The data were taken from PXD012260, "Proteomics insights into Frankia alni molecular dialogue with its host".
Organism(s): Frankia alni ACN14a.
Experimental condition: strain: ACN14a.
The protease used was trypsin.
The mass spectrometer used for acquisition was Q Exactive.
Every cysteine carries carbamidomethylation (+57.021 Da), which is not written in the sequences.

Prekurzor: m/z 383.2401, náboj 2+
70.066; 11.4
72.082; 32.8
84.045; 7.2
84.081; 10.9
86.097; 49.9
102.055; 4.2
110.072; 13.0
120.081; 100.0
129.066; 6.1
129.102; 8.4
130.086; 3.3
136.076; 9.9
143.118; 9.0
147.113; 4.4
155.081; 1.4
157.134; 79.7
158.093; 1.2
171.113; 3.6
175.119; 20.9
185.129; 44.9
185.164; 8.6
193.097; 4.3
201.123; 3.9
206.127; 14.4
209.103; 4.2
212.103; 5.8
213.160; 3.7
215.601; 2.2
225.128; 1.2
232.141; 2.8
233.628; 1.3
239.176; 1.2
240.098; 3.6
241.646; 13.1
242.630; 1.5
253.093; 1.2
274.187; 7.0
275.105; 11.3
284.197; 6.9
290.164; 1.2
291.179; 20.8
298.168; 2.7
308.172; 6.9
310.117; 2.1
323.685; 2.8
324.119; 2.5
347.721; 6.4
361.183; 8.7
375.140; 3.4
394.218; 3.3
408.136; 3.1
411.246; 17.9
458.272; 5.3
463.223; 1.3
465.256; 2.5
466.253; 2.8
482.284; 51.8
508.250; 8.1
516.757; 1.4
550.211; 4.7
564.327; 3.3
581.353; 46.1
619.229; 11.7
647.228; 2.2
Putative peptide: ALVAHVR (prob. 99%)
Mods: none | Elemental formula: C34H60N12O8 | Error: -0.1 ppm | Intensity explained: 62% | Bonds covered: 6 of 6 | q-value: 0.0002 | From protein: Uncharacterized protein (FRAAL5839, Q0RDJ8) | Species: Frankia alni | Measured neutral mass: 764.466 Da | Order not shown by the fragments: none
Explained peaks: 175.12 (y1) | 274.19 (y2) | 411.25 (y3) | 482.28 (y4) | 241.65 (y4²⁺) | 581.35 (y5) | 291.18 (y5²⁺) | 347.72 (y6²⁺) | 185.13 (b2) | 284.20 (b3) | 158.09 (y1-NH3) | 394.22 (y3-NH3) | 465.26 (y4-NH3) | 564.33 (y5-NH3) | 157.13 (a2) | 143.12 (VA-CO internal) | 171.11 (VA internal) | 185.16 (LV-CO internal) | 209.10 (AH internal) | 213.16 (LV internal) | 308.17 (VAH internal) | 72.08 (V immonium) | 86.10 (L/I immonium) | 110.07 (H immonium)